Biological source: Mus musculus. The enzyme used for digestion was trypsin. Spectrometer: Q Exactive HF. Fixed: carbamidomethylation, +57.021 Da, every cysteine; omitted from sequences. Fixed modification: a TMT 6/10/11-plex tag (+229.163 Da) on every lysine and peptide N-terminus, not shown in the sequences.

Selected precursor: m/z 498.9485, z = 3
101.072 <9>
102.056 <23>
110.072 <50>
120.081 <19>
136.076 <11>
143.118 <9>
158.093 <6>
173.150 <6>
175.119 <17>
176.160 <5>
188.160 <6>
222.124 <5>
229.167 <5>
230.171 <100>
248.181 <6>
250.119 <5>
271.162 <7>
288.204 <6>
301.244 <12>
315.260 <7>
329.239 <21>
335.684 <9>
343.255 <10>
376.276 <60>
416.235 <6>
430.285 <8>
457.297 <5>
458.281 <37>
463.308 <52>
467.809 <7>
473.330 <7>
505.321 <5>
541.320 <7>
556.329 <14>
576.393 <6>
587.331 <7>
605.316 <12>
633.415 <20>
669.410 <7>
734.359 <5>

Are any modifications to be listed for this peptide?
Yes, namely oxidation on M3.

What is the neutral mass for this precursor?
1493.824 Da, from (m/z − 1.00728) × 3.

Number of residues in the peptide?
Peptide length = 9 residues.

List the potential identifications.
VEM[+15.9949]EQGLSK (confident)

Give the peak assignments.
* 101.072 = imm Q
* 102.056 = imm E
* 230.171 = intact tag
* 301.244 = a1
* 329.239 = b1
* 376.276 = y1
* 430.285 = a2
* 458.281 = b2
* 463.308 = y2
* 541.320 = b3-CH4SO
* 576.393 = y3
* 605.316 = b3
* 633.415 = y4
* 734.359 = b4

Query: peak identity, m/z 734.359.
The identity of the m/z 734.359 peak is b4: the first 4 residues (VEME), charge 1+.

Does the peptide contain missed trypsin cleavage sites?
There are none.

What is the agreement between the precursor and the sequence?
Theoretical m/z = 498.9461, thus error = +4.8 ppm.

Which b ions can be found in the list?
b1, b2, b3 and b4.